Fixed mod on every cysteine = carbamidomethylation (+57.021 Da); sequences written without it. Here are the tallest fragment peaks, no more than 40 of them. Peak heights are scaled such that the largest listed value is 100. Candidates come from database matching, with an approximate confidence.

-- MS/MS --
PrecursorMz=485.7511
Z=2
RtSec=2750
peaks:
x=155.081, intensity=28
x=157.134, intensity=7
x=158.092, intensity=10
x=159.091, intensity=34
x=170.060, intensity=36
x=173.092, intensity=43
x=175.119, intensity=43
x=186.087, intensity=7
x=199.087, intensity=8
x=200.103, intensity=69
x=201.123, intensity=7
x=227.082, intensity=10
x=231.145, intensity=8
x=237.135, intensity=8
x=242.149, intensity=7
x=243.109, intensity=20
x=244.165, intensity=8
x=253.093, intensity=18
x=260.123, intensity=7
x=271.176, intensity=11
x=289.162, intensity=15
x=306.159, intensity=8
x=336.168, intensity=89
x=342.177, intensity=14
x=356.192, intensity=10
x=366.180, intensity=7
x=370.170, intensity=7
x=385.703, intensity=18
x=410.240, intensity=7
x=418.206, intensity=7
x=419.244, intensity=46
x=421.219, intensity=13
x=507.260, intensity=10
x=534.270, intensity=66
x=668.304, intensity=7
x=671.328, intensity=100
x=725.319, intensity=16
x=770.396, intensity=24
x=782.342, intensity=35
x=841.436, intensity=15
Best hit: VGGQLQQSGP 90%
Chemical formula: C40H67N13O15; Calculated mass: 969.4880 Da; Precursor mass error: -0.3 ppm; Backbone bonds with an ion: 3 of 9; Protein: Ser/Thr protein phosphatase family protein (SPO2953, Q5LP95); Order taken from the database: V1-Q4, L5-Q7, G9-P10
Identified fragments: y2-H2O at 155.081, y2 at 173.092, y3 at 260.123, b4 at 342.177, y4-H2O at 370.170
Probable second peptide in the scan: GAAVHDLMR [z=2] - y1 at 175.119, b3 at 200.103, y2 at 306.159, y3 at 419.244, y4 at 534.270, y5 at 671.328, y6 at 770.396, y7 at 841.436

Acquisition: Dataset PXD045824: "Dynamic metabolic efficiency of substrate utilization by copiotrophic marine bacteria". The study's record names Alteromonas macleodii and Ruegeria pomeroyi DSS-3. Two copiotrophic marine bacteria, Ruegeria pomeroyi DSS-3 and Alteromonas macleodii MIT1002, were grown in batch culture on glucose, acetate, or both at equal carbon equivalents. Growth, uptake, respiration and gene and protein expression were followed through the growth cycle to understand determinants of bacterial growth and carbon use efficiency. Proteomes of biological triplicates were measured by label-free LC-MS/MS. The sample: strain: DSS-3; material: cells; medium: acetate. Enzymatic digestion was performed using trypsin. Instrument = Orbitrap Fusion.